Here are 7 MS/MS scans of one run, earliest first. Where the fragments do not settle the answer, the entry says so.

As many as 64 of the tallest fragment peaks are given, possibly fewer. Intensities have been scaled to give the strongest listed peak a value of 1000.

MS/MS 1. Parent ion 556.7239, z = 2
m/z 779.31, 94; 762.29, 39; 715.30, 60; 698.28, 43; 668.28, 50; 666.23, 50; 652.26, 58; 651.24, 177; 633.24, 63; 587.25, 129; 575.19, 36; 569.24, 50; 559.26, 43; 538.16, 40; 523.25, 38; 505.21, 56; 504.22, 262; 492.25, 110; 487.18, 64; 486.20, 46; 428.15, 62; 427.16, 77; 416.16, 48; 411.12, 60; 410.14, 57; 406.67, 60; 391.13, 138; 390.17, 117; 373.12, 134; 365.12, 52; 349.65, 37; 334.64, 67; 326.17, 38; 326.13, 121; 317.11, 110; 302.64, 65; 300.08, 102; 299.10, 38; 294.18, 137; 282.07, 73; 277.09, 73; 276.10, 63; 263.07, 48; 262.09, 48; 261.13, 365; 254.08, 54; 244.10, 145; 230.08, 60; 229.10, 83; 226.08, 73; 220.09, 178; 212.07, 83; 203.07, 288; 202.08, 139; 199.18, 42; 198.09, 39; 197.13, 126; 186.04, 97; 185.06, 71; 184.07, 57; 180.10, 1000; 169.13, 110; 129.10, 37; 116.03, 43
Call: LM[Oxidation]ENM[Oxidation]QNNS
Assignment confidence: very strong
PTMs: oxidation on M2 and oxidation on M5
Calculated monoisotopic mass: 1111.4274 Da
Organism: Bombyx mori
Assignments: 261.13 is b(2) | 203.07 is y(2)-NH3 | 504.22 is b(4) | 220.09 is y(2) | 651.24 is b(5) | 202.08 is y(2)-H2O | 391.13 is int. M[Oxidation]EN | 373.12 is int. M[Oxidation]EN-H2O | 587.25 is b(5)-CH4SO | 197.13 is b(2)-CH4SO | 390.17 is b(3) | 317.11 is y(3)-NH3 | 779.31 is b(6) | 487.18 is b(4)-NH3 | 633.24 is b(5)-H2O | 486.20 is b(4)-H2O | 762.29 is b(6)-NH3

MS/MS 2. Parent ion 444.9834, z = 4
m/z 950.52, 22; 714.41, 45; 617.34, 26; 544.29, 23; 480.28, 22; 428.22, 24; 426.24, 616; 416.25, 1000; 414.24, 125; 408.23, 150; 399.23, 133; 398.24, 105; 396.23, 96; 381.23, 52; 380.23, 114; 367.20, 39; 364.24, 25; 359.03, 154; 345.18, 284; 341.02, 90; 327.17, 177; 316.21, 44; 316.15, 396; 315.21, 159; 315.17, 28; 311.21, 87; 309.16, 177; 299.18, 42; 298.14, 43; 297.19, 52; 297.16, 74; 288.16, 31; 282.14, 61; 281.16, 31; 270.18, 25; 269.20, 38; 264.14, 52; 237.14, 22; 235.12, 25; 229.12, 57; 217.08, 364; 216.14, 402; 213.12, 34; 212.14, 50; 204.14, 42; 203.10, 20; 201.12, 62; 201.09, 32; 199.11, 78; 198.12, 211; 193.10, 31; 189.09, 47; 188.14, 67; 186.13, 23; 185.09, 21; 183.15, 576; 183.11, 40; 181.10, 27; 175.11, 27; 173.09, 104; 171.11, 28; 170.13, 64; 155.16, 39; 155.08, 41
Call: AETTSTVHVHPHLYGK
Assignment confidence: strong
PTMs: none
Calculated monoisotopic mass: 1775.8955 Da
Assignments: 426.24 is y(7)^2 | 173.09 is a(2) | 396.23 is y(10)^3 | 714.41 is y(6) | 204.14 is y(2) | 367.20 is y(3) | 201.09 is b(2) | 617.34 is y(5) | 186.13 is y(2)-H2O | 544.29 is y(9)^2 | 480.28 is y(4) | 950.52 is y(8)

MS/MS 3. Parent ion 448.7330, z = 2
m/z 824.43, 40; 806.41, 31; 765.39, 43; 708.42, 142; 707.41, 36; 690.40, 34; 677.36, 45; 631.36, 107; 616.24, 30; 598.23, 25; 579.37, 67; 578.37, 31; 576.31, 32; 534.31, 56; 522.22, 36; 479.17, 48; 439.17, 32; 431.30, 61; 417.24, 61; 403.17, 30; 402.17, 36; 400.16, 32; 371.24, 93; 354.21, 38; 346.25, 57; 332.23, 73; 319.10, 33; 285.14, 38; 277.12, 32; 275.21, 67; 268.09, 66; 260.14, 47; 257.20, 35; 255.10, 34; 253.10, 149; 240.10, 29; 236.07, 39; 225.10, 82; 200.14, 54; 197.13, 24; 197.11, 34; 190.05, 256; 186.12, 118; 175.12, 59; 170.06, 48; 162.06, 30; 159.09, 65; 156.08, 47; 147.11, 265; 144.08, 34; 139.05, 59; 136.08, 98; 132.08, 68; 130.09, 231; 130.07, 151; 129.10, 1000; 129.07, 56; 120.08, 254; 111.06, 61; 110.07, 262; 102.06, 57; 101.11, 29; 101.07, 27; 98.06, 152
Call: [Acetyl]-M[Oxidation]EFVGKK
Assignment confidence: very strong
PTMs: acetylation on the N-terminus and oxidation on M1
Calculated monoisotopic mass: 895.4473 Da
Organism: Bombyx mori
Assignments: 129.10 is y(1)-H2O | 147.11 is y(1) | 190.05 is b(1) | 120.08 is F immonium | 130.09 is y(1)-NH3 | 332.23 is y(3) | 275.21 is y(2) | 431.30 is y(4) | 102.06 is E immonium | 354.21 is y(6)^2 | 402.17 is b(3)-CH4SO | 707.41 is y(6) | 257.20 is y(2)-H2O | 255.10 is b(2)-CH4SO | 319.10 is b(2) | 578.37 is y(5) | 162.06 is a(1) | 101.11 is K immonium

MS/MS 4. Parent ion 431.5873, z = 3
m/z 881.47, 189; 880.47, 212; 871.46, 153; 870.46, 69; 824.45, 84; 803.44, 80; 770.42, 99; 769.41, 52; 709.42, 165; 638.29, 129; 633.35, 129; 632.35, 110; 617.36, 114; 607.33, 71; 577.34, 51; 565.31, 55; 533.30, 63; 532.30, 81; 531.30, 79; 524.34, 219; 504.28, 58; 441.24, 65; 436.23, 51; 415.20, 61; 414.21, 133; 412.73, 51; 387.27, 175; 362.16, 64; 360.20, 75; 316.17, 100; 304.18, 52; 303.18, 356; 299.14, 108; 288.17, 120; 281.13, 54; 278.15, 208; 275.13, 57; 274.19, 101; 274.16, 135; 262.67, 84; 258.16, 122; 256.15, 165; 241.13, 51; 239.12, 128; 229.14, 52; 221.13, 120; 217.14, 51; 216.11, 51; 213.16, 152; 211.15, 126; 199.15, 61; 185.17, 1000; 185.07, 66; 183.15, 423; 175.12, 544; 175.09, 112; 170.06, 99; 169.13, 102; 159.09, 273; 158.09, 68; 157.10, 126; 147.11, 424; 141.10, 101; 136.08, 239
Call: IVPITHTGPVMK
Assignment confidence: very strong
PTMs: none
Calculated monoisotopic mass: 1291.7322 Da
Organism: Bombyx mori
Assignments: 185.17 is a(2) | 147.11 is y(1) | 278.15 is y(2) | 213.16 is b(2) | 632.35 is y(6) | 531.30 is y(5) | 360.20 is y(3)-NH3 | 607.33 is int. PITHTG | 870.46 is y(8) | 769.41 is y(7)

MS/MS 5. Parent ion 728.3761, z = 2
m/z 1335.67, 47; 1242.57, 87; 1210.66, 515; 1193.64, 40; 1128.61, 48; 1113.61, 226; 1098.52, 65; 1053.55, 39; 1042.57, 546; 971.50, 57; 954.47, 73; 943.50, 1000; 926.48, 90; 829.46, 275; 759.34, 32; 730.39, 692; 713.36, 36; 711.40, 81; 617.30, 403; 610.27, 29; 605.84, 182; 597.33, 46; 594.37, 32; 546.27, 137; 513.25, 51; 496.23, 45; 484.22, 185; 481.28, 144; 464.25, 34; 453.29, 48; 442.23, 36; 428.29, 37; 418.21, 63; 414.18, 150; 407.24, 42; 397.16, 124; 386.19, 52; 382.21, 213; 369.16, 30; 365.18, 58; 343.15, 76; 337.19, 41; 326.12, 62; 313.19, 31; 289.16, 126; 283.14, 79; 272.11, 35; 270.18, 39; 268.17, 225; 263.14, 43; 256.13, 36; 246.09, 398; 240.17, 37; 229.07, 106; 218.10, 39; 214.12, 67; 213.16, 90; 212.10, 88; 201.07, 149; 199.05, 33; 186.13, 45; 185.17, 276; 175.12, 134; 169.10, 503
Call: MNPAVNVLAQENR
Assignment confidence: very strong
PTMs: none
Calculated monoisotopic mass: 1454.7300 Da
Organism: Bombyx mori
Assignments: 943.50 is y(8) | 730.39 is y(6) | 1042.57 is y(9) | 1210.66 is y(11) | 169.10 is int. PA | 617.30 is y(5) | 246.09 is b(2) | 185.17 is int. VL-CO | 829.46 is y(7) | 1113.61 is y(10) | 268.17 is int. PAV | 382.21 is int. NPAV | 605.84 is y(11)^2 | 414.18 is b(4) | 481.28 is int. PAVNV | 546.27 is y(4) | 175.12 is y(1) | 289.16 is y(2) | 397.16 is b(4)-NH3 | 229.07 is b(2)-NH3 | 213.16 is int. VL | 926.48 is y(8)-NH3 | 212.10 is int. NP | 283.14 is int. NPA | 343.15 is b(3) | 214.12 is int. VN | 418.21 is y(3) | 326.12 is b(3)-NH3 | 386.19 is a(4) | 513.25 is b(5) | 597.33 is y(11)-NH3^2 | 186.13 is int. VN-CO | 496.23 is b(5)-NH3 | 1193.64 is y(11)-NH3 | 218.10 is a(2) | 713.36 is y(6)-NH3 | 313.19 is int. VNV | 610.27 is b(6)-NH3

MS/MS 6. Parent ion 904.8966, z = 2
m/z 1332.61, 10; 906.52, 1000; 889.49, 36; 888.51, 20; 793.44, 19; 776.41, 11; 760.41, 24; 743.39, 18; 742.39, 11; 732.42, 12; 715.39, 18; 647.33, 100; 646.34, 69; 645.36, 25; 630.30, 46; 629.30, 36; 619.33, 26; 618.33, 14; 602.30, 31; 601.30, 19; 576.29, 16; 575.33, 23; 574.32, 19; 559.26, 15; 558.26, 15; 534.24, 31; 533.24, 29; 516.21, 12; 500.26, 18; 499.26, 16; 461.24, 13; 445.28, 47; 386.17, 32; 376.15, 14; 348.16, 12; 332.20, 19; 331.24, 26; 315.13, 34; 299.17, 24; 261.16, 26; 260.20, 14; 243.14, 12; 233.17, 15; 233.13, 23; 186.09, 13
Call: SMPYDSSGENFAAAYAK
Assignment confidence: weak
Assignments: none

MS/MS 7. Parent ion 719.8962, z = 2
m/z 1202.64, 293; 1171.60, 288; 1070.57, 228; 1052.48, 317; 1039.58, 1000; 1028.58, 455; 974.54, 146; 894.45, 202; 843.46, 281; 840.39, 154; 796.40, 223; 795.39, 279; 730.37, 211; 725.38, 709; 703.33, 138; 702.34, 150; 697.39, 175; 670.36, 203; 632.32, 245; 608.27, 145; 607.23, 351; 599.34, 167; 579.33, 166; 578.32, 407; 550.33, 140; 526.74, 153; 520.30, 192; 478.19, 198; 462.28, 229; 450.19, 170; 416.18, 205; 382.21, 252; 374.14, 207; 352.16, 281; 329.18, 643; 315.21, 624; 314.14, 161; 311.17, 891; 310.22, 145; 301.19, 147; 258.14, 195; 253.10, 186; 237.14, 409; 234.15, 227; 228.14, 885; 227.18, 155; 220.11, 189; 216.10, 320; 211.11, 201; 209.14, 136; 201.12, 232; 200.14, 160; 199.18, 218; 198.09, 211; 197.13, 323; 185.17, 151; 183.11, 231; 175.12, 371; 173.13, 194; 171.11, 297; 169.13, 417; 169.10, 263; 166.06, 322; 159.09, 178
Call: LNTAPVIMHFPAK
Assignment confidence: strong
PTMs: none
Calculated monoisotopic mass: 1437.7802 Da
Organism: Bombyx mori
Assignments: 1039.58 is y(9) | 311.17 is b(3)-H2O | 228.14 is b(2) | 725.38 is int. PVIMHF | 329.18 is b(3) | 315.21 is y(3) | 578.32 is int. PVIMH | 843.46 is y(7) | 382.21 is b(4)-H2O | 201.12 is y(2)-NH3 | 462.28 is y(4) | 730.37 is y(6) | 416.18 is int. MHF | 211.11 is b(2)-NH3 | 520.30 is y(9)^2 | 200.14 is a(2) | 301.19 is a(3) | 310.22 is int. PVI

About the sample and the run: The analysed material came from Bombyx mori. Sample details: material: whole animal; time: egg, freshly laid (white); stage: egg. Proteolysis was carried out with trypsin. Fragmentation by HCD; spectra measured on Orbitrap Exploris 480.